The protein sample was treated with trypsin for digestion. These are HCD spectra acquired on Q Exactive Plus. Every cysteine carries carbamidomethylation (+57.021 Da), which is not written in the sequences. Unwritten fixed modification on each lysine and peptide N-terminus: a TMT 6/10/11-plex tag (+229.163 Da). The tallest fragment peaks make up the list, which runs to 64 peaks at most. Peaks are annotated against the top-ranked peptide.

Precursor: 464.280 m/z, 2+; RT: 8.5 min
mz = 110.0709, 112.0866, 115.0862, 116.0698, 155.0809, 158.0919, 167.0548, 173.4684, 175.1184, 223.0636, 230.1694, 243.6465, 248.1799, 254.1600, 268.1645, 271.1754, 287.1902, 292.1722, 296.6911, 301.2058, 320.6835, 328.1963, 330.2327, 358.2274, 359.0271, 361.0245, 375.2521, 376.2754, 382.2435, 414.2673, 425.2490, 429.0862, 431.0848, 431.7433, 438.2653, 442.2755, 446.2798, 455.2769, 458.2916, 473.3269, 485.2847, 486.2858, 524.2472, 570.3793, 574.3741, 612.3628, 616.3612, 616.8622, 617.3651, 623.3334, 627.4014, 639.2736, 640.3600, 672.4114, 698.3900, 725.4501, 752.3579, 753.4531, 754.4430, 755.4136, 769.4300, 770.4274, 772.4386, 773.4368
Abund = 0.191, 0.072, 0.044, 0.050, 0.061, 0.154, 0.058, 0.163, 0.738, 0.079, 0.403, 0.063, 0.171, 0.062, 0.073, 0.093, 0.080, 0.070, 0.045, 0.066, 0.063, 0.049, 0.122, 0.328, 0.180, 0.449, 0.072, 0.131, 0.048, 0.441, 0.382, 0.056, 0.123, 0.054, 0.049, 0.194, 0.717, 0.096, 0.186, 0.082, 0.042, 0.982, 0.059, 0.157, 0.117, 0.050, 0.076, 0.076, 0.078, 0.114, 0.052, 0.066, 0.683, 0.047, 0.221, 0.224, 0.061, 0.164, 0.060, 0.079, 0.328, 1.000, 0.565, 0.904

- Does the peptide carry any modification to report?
  None to report.

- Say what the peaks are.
  175.1184 y_1 | 442.2755 y_4 | 287.1902 b_1 | 358.2274 b_2 | 486.2858 b_3 | 640.3600 b_5 | 158.0919 y_1-NH3 | 271.1754 y_2-NH3 | 328.1963 y_3-NH3 | 425.2490 y_4-NH3 | 623.3334 b_5-NH3 | 330.2327 a_2 | 458.2916 a_3 | 612.3628 a_5 | 455.2769 precursor-H2O++ | 268.1645 int(PGL) | 112.0866 imm R-NH3 | 230.1694 whole tag

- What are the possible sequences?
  {"GAQPGLR": "good"}